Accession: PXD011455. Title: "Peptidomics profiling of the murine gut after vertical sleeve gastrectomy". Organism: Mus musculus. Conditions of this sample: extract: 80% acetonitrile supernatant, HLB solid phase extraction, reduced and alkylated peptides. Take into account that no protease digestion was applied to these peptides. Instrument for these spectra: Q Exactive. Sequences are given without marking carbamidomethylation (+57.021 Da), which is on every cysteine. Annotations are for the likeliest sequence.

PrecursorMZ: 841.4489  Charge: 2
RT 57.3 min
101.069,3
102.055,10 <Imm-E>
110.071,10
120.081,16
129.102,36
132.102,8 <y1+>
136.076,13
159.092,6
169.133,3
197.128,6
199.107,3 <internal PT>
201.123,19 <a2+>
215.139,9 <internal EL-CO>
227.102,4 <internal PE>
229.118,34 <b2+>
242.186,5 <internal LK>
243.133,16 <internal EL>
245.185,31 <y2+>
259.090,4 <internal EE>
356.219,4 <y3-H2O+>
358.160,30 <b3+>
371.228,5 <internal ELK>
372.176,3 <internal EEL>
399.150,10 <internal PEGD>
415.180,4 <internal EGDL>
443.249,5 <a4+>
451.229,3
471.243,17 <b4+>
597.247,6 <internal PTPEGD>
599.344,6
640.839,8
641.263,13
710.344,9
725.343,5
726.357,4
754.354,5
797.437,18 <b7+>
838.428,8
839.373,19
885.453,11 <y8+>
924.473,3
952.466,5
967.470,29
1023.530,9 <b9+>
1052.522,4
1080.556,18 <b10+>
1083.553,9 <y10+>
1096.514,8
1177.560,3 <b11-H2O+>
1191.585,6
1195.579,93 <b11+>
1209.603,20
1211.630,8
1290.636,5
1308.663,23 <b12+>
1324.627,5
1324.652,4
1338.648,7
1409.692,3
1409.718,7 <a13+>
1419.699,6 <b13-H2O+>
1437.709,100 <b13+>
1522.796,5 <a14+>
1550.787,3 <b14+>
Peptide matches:
#1 VEELKPTPEGDLEIL (prob. 0.99)
Modified residues: none
Molecular formula: C75H124N16O27
Calculated mass: 1680.8822 Da
Error: +0.6 ppm
Matched intensity: 66%
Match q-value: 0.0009
From protein: Beta-lactoglobulin (LGB, P02754)
Position in protein: 59-73
Taxon: Bos taurus